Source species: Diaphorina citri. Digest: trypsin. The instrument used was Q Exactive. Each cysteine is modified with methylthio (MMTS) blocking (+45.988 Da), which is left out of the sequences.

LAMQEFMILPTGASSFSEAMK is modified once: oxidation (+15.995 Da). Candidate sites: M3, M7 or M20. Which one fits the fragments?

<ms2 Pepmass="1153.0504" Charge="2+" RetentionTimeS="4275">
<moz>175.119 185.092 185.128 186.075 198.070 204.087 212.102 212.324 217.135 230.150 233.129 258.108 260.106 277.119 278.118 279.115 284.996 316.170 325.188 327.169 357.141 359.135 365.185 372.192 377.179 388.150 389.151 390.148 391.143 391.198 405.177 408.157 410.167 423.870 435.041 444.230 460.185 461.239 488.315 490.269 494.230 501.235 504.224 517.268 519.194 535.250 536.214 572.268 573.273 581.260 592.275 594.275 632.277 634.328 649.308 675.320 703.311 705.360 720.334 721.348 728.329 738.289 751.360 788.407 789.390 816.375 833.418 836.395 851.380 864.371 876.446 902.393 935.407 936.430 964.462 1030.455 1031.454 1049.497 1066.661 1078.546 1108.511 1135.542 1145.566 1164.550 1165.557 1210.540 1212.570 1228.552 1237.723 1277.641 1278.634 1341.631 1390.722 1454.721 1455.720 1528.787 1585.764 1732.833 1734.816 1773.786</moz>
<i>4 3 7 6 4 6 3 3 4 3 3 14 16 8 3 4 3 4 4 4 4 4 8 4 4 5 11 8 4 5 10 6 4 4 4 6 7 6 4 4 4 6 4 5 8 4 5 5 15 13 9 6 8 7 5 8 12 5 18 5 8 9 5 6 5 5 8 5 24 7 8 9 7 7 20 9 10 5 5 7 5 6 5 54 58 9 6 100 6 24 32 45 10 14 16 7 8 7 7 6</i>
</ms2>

For b7 at 851.380, y12 at 1228.552 and y13 at 1341.631, M20 gives a match and placement on M7 gives none. M20, not M3, is consistent with b7 at 851.380, y12 at 1228.552 and y13 at 1341.631. Answer: M20 (LAMQEFMILPTGASSFSEAM[Oxidation]K).

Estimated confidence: 0.99
Annotated peaks:
* 1228.552 = y12
* 1165.557 = y12-CH4SO 13C
* 1164.550 = y12-CH4SO
* 1341.631 = y13
* 1278.634 = y13-CH4SO 13C
* 1277.641 = y13-CH4SO
* 851.380 = b7
* 964.462 = b8
* 720.334 = b6
* 1455.720 = y14 13C
* 573.273 = b5
* 1454.721 = y14
* 581.260 = y5
* 703.311 = b6-NH3
* 389.151 = internal-MQE
* 405.177 = internal-QEF
* 1390.722 = y14-CH4SO
* 1031.454 = y10 13C
* 1210.540 = y12-H2O
* 902.393 = y8
* 1030.455 = y10
* 1585.764 = y15
* 365.185 = y3
* 390.148 = internal-EFM-H2O
* 277.119 = y2-NH3
* 728.329 = y6
* 185.128 = b2
* 1732.833 = y16
* 460.185 = internal-AMQE
* 501.235 = internal-PTGASS
* 408.157 = internal-EFM
* 444.230 = b4
* 536.214 = internal-MQEF
* 751.360 = y7-CH4SO
* 327.169 = internal-PTGA
* 494.230 = y4
* 316.170 = b3
* 230.150 = y2-CH4SO